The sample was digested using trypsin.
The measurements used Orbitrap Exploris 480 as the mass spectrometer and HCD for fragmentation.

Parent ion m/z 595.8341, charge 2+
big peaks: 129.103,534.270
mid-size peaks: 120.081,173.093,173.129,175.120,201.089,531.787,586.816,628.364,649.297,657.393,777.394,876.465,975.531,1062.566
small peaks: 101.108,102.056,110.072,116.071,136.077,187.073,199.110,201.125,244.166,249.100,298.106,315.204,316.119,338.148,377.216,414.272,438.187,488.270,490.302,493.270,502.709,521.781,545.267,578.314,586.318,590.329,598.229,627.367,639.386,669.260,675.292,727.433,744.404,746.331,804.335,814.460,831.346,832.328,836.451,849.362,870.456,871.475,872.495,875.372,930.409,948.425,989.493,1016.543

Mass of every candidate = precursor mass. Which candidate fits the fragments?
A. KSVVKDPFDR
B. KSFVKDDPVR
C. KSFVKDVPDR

Option: A; peptide: KSVVKDPFDR.

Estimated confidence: near certain, 99%
Peak identities: 101.108 a1; 120.081 immonium F; 175.120 y1; 199.110 b2-NH3; 315.204 b3; 414.272 b4; 488.270 y8++; 531.787 y9++; 534.270 y4; 639.386 b6-H2O; 649.297 y5; 657.393 b6; 777.394 y6; 876.465 y7; 975.531 y8; 1016.543 b9; 1062.566 y9